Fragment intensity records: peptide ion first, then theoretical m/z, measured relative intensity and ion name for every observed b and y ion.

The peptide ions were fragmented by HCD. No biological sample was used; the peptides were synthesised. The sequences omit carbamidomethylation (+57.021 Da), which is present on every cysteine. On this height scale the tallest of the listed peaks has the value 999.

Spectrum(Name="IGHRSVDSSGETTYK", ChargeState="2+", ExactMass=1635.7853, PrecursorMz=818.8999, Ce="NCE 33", ms2=[(765.400, 999, "b7+"), (310.176, 829, "y2+"), (563.268, 639, "b11++"), (872.400, 589, "y8+"), (1125.528, 539, "b11+"), (512.271, 450, "y4+"), (147.113, 380, "y1+"), (411.224, 370, "y3+"), (613.792, 370, "b12++"), (1327.624, 310, "b13+"), (664.315, 240, "b13++"), (498.746, 210, "b10++"), (1226.576, 210, "b12+"), (762.358, 190, "y14++"), (1490.687, 180, "b14+"), (745.847, 160, "b14++"), (987.427, 160, "y9+"), (996.486, 150, "b10+"), (1173.527, 150, "y11+"), (464.273, 130, "b4+"), (641.314, 120, "y5+"), (733.847, 110, "y13++"), (698.336, 100, "y6+"), (470.236, 90, "b9++"), (308.172, 80, "b3+")])

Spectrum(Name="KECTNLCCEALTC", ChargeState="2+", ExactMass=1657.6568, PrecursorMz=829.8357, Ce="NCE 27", ms2=[(280.096, 999, "y2+"), (179.048, 519, "y1+"), (1379.575, 430, "b11+"), (1266.491, 350, "b10+"), (740.815, 200, "b12++"), (746.350, 170, "b6+"), (633.749, 160, "b10++"), (1195.454, 130, "b9+"), (393.180, 120, "y3+"), (906.381, 120, "b7+"), (598.231, 110, "b9++"), (1480.623, 100, "b12+"), (633.266, 60, "b5+"), (1066.411, 50, "b8+"), (690.291, 40, "b11++"), (418.175, 30, "b3+"), (464.217, 30, "y4+"), (519.223, 30, "b4+"), (753.291, 30, "y6+"), (913.321, 30, "y7+"), (533.709, 20, "b8++"), (258.145, 10, "b2+"), (453.694, 10, "b7++")])

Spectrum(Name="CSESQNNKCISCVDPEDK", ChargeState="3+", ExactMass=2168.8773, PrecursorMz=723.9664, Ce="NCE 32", ms2=[(488.235, 999, "y4+"), (949.393, 569, "y8+"), (248.070, 300, "b2+"), (262.140, 300, "y2+"), (603.262, 210, "y5+"), (862.361, 190, "y7+"), (897.393, 190, "y15++"), (961.915, 170, "y16++"), (1222.508, 150, "y10+"), (554.711, 130, "b9++"), (1062.477, 120, "y9+"), (147.113, 110, "y1+"), (377.113, 110, "b3+"), (702.330, 100, "y6+"), (789.848, 60, "y13++"), (1005.431, 60, "y17++"), (474.696, 40, "b8++")])

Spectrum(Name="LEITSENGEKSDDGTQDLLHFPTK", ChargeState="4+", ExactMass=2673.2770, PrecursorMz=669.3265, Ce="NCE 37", ms2=[(243.134, 999, "b2+"), (345.213, 759, "y3+"), (492.282, 400, "y4+"), (629.341, 250, "y5+"), (147.113, 180, "y1+"), (248.160, 160, "y2+"), (742.425, 140, "y6+"), (970.536, 130, "y8+"), (855.509, 90, "y7+"), (315.174, 60, "y5++"), (1098.594, 50, "y9+"), (851.426, 40, "y15++"), (1109.517, 40, "y20++"), (1256.663, 40, "y11+"), (356.218, 30, "b3+"), (428.258, 30, "y7++"), (740.013, 30, "y20+++"), (1160.040, 30, "y21++"), (1573.749, 30, "y14+"), (371.716, 20, "y6++"), (549.801, 20, "y9++"), (600.325, 20, "y10++"), (628.835, 20, "y11++"), (686.349, 20, "y12++"), (787.383, 20, "b7+"), (843.398, 20, "b23+++"), (944.458, 20, "y17++"), (1001.479, 20, "y18++"), (1066.000, 20, "y19++"), (1371.690, 20, "y12+"), (1486.717, 20, "y13+"), (457.266, 10, "b4+"), (485.771, 10, "y8++"), (667.989, 10, "y18+++"), (743.862, 10, "y13++"), (773.696, 10, "y21+++"), (1199.642, 10, "y10+")])

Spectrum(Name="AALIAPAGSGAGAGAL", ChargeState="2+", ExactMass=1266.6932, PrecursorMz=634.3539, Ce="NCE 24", ms2=[(828.421, 999, "y11+"), (256.166, 699, "b3+"), (440.287, 619, "b5+"), (369.250, 579, "b4+"), (899.458, 450, "y12+"), (132.102, 230, "y1+"), (1065.569, 170, "b14+"), (203.139, 140, "y2+"), (260.160, 100, "y3+"), (1008.547, 90, "b13+"), (1136.606, 90, "b15+"), (516.278, 80, "y7+"), (660.331, 80, "y9+"), (388.219, 60, "y5+"), (880.489, 60, "b11+"), (937.510, 60, "b12+"), (603.310, 40, "y8+"), (608.377, 40, "b7+"), (752.430, 40, "b9+"), (143.081, 30, "b2+"), (331.198, 30, "y4+"), (459.256, 30, "y6+"), (537.340, 30, "b6+"), (665.398, 30, "b8+"), (731.368, 30, "y10+"), (1012.542, 30, "y13+"), (809.452, 20, "b10+")])

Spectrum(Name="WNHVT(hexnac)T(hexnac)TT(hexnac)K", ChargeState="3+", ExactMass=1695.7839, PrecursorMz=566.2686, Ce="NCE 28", ms2=[(438.188, 999, "b3+"), (537.257, 709, "b4+"), (301.130, 420, "b2+"), (451.240, 250, "y2+"), (147.113, 100, "y1+")])

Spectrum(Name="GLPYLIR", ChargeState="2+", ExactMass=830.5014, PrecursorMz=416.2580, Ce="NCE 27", ms2=[(331.205, 999, "y5++"), (661.403, 480, "y5+"), (564.350, 290, "y4+"), (401.287, 220, "y3+"), (171.113, 60, "b2+"), (175.119, 40, "y1+"), (288.203, 30, "y2+")])

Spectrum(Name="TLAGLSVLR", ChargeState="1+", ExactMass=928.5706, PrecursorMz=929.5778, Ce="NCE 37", ms2=[(175.119, 999, "y1+"), (343.198, 490, "b4+"), (215.139, 420, "b2+"), (286.176, 190, "b3+"), (288.203, 160, "y2+"), (456.282, 150, "b5+"), (543.314, 110, "b6+"), (474.303, 90, "y4+"), (828.530, 90, "y8+"), (387.271, 80, "y3+"), (644.409, 70, "y6+"), (715.446, 70, "y7+"), (587.388, 50, "y5+"), (642.382, 40, "b7+")])

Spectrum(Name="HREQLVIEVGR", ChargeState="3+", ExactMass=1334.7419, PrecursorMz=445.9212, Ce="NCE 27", ms2=[(573.336, 999, "y5+"), (332.680, 759, "b5++"), (382.214, 599, "b6++"), (460.251, 599, "y4+"), (664.353, 380, "b5+"), (331.209, 280, "y3+"), (276.138, 270, "b4++"), (763.421, 260, "b6+"), (672.404, 240, "y6+"), (551.268, 140, "b4+"), (438.756, 110, "b7++"), (287.171, 90, "y5++"), (503.277, 90, "b8++"), (599.849, 70, "y10++"), (232.140, 60, "y2+"), (785.488, 40, "y7+"), (175.119, 30, "y1+"), (876.505, 30, "b7+"), (423.210, 20, "b3+"), (294.167, 10, "b2+"), (336.706, 10, "y6++")])

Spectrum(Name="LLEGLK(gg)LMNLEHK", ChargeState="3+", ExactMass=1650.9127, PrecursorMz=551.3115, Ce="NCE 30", ms2=[(713.380, 999, "y11++"), (648.858, 579, "y10++"), (227.175, 569, "b2+"), (769.922, 490, "y12++"), (640.341, 480, "y5+"), (771.382, 460, "y6+"), (884.466, 460, "y7+"), (563.805, 370, "y8++"), (284.172, 330, "y2+"), (620.348, 200, "y9++"), (526.298, 130, "y4+"), (147.113, 120, "y1+"), (1126.604, 100, "y8+"), (413.214, 80, "y3+"), (768.461, 60, "b6+"), (386.195, 30, "y6++"), (442.737, 30, "y7++"), (881.545, 30, "b7+"), (1296.709, 20, "y10+"), (320.674, 10, "y5++")])

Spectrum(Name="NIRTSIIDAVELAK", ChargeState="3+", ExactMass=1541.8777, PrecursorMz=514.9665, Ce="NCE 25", ms2=[(685.399, 999, "b6+"), (745.409, 879, "y7+"), (630.382, 250, "y6+"), (559.345, 210, "y5+"), (572.315, 190, "b5+"), (858.493, 180, "y8+"), (429.750, 140, "y8++"), (658.383, 140, "y12++"), (460.277, 130, "y4+"), (457.259, 90, "b8++"), (798.483, 80, "b7+"), (913.510, 60, "b8+"), (331.234, 50, "y3+"), (343.203, 50, "b6++"), (373.208, 40, "y7++"), (492.777, 40, "b9++"), (286.661, 30, "b5++"), (315.695, 30, "y6++"), (984.547, 30, "b9+"), (147.113, 20, "y1+"), (218.150, 20, "y2+"), (228.134, 20, "b2+"), (399.745, 20, "b7++"), (606.833, 20, "b11++")])

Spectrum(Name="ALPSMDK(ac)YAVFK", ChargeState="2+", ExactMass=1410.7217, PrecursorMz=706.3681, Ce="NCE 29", ms2=[(614.308, 999, "y10++"), (1227.608, 130, "y10+"), (1130.555, 110, "y9+"), (1043.523, 80, "y8+"), (294.181, 60, "y2+"), (912.483, 60, "y7+"), (797.456, 40, "y6+"), (147.113, 30, "y1+"), (185.128, 30, "b2+"), (627.350, 30, "y5+"), (393.250, 20, "y3+"), (464.287, 20, "y4+"), (565.781, 10, "y9++"), (670.850, 10, "y11++")])

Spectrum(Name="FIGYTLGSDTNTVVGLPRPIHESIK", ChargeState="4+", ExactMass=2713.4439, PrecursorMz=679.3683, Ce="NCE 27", ms2=[(673.401, 999, "y12++"), (623.867, 509, "y11++"), (722.935, 390, "y13++"), (773.459, 240, "y14++"), (1010.545, 180, "y19++"), (261.160, 170, "b2+"), (830.481, 160, "y15++"), (538.814, 80, "y9++"), (881.005, 80, "y16++"), (938.518, 70, "y17++"), (318.181, 60, "b3+"), (695.376, 60, "b6+"), (582.292, 50, "b5+"), (982.034, 50, "y18++"), (481.245, 40, "b4+"), (595.356, 40, "y10++"), (954.457, 40, "b9+"), (147.113, 30, "y1+"), (613.330, 30, "y5+"), (839.430, 30, "b8+"), (1270.595, 30, "b12+"), (347.229, 20, "y3+"), (449.270, 20, "y12+++"), (711.727, 20, "y20+++"), (745.409, 20, "y21+++"), (823.467, 20, "y7+"), (1055.504, 20, "b10+"), (1067.087, 20, "y20++"), (1076.621, 20, "y9+"), (1169.547, 20, "b11+"), (260.197, 10, "y2+")])